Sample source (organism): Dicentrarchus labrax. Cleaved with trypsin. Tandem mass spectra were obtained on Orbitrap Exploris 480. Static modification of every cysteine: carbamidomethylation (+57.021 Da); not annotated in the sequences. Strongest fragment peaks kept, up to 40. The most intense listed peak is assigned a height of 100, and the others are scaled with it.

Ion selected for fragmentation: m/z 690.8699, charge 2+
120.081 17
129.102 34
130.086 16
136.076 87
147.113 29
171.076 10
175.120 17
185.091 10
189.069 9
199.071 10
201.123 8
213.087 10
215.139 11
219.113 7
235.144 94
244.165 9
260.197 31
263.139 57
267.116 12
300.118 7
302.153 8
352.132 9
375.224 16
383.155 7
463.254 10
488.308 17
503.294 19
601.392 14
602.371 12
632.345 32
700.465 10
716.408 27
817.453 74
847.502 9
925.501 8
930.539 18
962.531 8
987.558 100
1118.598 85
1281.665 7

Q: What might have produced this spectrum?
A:
#1 VYMGLTNVNTLR, 99%

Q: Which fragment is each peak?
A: y1+ (175.120), y4+ (503.294), y5+ (602.371), y6+ (716.408), y7+ (817.453), y8+ (930.539), y9+ (987.558), y10+ (1118.598), y11+ (1281.665), b2+ (263.139), a2+ (235.144), internal MG (189.069), internal LT (215.139), internal MGL (302.153), internal YMG (352.132), imm. Y (136.076)

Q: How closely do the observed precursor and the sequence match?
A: Theoretical m/z 690.8688; mass error +1.5 ppm.